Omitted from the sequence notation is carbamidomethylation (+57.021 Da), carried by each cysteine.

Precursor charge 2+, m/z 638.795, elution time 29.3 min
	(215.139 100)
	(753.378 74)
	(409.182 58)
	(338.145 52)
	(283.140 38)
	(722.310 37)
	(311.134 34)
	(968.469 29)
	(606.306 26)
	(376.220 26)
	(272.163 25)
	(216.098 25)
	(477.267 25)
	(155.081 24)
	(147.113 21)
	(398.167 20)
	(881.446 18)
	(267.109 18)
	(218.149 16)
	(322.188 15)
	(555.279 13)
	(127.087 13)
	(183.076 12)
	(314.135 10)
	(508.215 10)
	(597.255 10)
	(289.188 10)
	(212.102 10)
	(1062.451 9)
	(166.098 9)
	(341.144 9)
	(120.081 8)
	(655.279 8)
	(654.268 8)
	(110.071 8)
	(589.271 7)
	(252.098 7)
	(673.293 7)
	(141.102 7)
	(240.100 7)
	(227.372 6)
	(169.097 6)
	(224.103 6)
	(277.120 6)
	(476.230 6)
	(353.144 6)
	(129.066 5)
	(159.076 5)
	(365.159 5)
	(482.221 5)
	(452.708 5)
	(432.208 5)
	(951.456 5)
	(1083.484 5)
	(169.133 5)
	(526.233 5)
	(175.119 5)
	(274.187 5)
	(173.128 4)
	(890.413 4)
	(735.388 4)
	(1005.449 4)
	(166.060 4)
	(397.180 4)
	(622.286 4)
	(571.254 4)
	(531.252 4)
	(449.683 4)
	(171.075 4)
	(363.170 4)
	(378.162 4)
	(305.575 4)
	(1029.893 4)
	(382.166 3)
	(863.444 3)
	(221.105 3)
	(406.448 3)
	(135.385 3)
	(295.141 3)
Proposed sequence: (+27.99)-HTAAPTDPADGPV (good, 90%)
Modifications: formylation on the N-terminus
Formula: C54H81N15O21
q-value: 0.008
Protein: Proteolipid protein 2 (PLP2, Q04941)
Protein positions: 140-152
Species: Homo sapiens
Order not shown by the fragments: P5-D7, P8-A9, P12-V13
Peak identities:
215.139: y2+
409.182: b4+
338.145: b3+
722.310: b7+
272.163: y3+
267.109: b2+
555.279: y6+
314.135: internal-PTD
597.255: internal-PTDPAD
1062.451: b11+
341.144: internal-PADG
110.071: Imm-H
589.271: b6-H2O+
482.221: internal-PTDPA
890.413: b9+
166.060: b1+
571.254: b12-H2O++
295.141: b6-H2O++

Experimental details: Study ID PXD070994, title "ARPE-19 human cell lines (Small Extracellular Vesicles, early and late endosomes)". Source organism: Homo sapiens. Proteins were proteolysed with trypsin. Tandem mass spectra were obtained on Q Exactive HF.